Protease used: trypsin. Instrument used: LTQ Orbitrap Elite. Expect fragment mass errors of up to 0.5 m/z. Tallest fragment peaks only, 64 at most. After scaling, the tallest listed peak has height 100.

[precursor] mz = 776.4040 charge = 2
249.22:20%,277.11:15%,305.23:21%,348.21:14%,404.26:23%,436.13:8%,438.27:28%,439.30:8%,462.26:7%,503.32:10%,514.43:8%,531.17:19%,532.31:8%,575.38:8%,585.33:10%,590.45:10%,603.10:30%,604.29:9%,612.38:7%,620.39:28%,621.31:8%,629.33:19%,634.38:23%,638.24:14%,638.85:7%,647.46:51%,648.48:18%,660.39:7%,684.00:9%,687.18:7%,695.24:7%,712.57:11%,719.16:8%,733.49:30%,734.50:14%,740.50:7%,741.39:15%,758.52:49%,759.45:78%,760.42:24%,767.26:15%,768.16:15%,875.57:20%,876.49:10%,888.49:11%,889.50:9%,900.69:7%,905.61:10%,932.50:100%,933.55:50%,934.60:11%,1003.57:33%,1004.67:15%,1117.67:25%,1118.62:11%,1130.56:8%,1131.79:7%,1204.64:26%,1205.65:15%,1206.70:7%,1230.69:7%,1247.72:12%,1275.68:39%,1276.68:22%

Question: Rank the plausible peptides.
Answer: YIASNAGVEGSVVASK
Posterior probability: 0.99

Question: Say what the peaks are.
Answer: [(249.22, "a2"), (277.11, "b2"), (305.23, "y3"), (348.21, "b3"), (404.26, "y4"), (438.27, "y9 2+"), (503.32, "y5"), (590.45, "y6"), (603.10, "y13 2+"), (620.39, "b6"), (621.31, "b6 M+1"), (629.33, "y7-H2O or y14-H2O 2+"), (647.46, "y7"), (648.48, "y7 M+1"), (660.39, "b7-NH3"), (759.45, "b8-NH3 or y8-NH3"), (875.57, "y9"), (876.49, "y9 M+1"), (888.49, "b9-NH3"), (905.61, "b9"), (932.50, "y10"), (933.55, "y10 M+1"), (1003.57, "y11"), (1004.67, "y11 M+1"), (1117.67, "y12"), (1118.62, "y12 M+1"), (1130.56, "b12-H2O"), (1204.64, "y13"), (1205.65, "y13 M+1"), (1230.69, "b13-NH3"), (1247.72, "b13"), (1275.68, "y14"), (1276.68, "y14 M+1")]

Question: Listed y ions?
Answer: y3, y4, y5, y6, y7, y9, y10, y11, y12, y13 and y14.

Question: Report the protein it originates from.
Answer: Chaperonin Hsp60, mitochondrial, putative (Tb11.01.6680, Q381T1), residues 471 to 486.

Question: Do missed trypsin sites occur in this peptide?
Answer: Count: 0.

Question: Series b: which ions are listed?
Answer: b2, b3, b6, b9 and b13.